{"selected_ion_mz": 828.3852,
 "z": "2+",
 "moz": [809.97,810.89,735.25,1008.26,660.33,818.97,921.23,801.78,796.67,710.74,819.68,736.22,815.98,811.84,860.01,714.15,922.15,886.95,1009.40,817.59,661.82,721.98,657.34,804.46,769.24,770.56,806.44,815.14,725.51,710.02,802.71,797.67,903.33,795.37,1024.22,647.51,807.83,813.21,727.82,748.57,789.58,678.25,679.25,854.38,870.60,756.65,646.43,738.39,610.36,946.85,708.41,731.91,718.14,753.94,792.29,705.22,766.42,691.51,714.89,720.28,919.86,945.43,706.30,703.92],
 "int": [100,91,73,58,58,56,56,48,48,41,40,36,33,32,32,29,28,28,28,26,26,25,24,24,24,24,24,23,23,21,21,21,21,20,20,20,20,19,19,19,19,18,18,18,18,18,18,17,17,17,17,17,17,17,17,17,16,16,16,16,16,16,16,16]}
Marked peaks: y6 = 678.25, y7 +G = 735.25, y9 +SW = 1008.26, b7-NH3 or y7-NH3 = 718.14, b8-H2O or y8-H2O = 903.33, y8 or b8 = 921.23, parent-H2O(2+) = 818.97, y7 M+1 = 736.22, y9 M+1 = 1009.40
ID: LDTGNFSWGSESVTR, probability 0.90
Formula: C71H106N20O26; Mass error: -1.7 ppm; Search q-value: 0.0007; From protein: 40S ribosomal protein S8 (KP509_01G124400, A0A8T2VTY9); Location: 61-75; Stretches of unproven order: L1-F6, S7-W8, S10-R15

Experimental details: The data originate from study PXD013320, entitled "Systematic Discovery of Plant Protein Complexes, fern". Biological source: Ceratopteris richardii. Sample details: run type: fraction series; material: frond extract; extract: native extract, size exclusion chromatography. The peptides come from proteins digested with trypsin. Instrument | Orbitrap Fusion. Low-resolution MS/MS; allow 0.5 m/z on fragment masses.